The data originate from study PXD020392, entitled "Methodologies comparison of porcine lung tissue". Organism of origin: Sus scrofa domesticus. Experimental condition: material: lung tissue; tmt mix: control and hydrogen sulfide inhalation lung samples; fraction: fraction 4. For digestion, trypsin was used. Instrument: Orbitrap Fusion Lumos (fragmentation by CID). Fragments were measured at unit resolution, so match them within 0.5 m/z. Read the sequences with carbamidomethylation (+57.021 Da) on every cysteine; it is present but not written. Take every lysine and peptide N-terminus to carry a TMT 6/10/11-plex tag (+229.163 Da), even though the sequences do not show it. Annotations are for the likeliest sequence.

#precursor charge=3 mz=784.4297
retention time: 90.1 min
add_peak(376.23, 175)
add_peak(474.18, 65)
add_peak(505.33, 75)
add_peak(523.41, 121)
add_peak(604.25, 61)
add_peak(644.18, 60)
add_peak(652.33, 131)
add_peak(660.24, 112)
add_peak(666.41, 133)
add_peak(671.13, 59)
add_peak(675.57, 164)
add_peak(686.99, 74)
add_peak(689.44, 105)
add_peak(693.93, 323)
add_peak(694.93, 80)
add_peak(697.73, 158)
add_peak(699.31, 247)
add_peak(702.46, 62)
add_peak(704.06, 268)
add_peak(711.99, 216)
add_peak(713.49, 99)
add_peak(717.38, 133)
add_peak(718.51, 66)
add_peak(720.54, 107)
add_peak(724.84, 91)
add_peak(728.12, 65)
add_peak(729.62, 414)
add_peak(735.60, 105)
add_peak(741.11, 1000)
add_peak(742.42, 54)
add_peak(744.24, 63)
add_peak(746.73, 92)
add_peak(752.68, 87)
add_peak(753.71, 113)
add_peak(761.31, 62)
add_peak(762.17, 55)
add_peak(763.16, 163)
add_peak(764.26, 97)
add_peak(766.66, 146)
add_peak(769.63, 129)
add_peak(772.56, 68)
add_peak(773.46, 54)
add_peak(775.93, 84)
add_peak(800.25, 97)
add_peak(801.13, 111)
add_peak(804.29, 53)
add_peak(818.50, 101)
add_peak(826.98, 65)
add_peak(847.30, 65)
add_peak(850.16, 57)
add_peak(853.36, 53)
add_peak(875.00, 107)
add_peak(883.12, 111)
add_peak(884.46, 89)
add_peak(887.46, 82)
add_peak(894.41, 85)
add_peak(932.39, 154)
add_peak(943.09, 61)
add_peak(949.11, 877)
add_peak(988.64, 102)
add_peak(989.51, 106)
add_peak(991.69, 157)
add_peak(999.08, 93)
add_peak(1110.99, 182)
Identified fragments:
376.23	y1
523.41	y2
652.33	y3
894.41	y5
702.46	y10++
932.39	y14++
847.30	b5
693.93	b10++
729.62	b11++
505.33	y2-H2O
720.54	b11-H2O++
Potential peptides: {"EEFVLTPIEVAIEEM(+15.99)K": "fairly high"}
Modified residues: oxidation on M15; Molecular formula: C101[13C]8H177N19[15N]2O33S; Calculated mass: 2350.2747 Da; Bonds covered: 8 of 15; Measured neutral mass: 2350.267 Da